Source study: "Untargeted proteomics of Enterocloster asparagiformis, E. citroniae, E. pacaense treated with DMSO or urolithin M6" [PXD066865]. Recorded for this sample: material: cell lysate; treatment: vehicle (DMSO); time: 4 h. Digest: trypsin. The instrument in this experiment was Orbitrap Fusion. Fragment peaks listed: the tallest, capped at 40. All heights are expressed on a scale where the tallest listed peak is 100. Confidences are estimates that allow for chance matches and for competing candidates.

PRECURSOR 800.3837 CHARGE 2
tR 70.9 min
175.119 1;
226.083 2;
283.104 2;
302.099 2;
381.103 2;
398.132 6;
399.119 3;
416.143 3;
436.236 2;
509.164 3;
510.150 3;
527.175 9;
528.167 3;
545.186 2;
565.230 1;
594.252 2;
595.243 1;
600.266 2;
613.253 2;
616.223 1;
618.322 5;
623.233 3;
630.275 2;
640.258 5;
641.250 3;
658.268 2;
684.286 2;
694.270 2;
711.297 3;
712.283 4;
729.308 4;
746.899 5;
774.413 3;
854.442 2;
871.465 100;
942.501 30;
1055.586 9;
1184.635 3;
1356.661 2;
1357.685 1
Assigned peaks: 175.119 [y1], 618.322 [y5], 774.413 [y7], 871.465 [y8], 436.236 [y8++], 942.501 [y9], 1055.586 [y10], 1184.635 [y11], 416.143 [b4], 545.186 [b5], 658.268 [b6], 729.308 [b7], 854.442 [y8-NH3], 226.083 [b2-H2O], 283.104 [b3-H2O], 398.132 [b4-H2O], 399.119 [b4-NH3], 527.175 [b5-H2O], 640.258 [b6-H2O], 641.250 [b6-NH3], 711.297 [b7-H2O], 712.283 [b7-NH3], 630.275 [a6], 302.099 [internal-GDE]
Matches:
1. ENGDELAPGVNETVR, probability 0.99
Chemical formula: C65H106N20O27 | Intensity explained: 85% | Cleavages seen: 7 of 14 | From protein: DNA-directed RNA polymerase (rpoB, C0D8B7) | Location: 903-917 | Observed mass: 1598.753 Da | Residues whose order the peaks leave open: E1-D4, G9-V10, N11-V14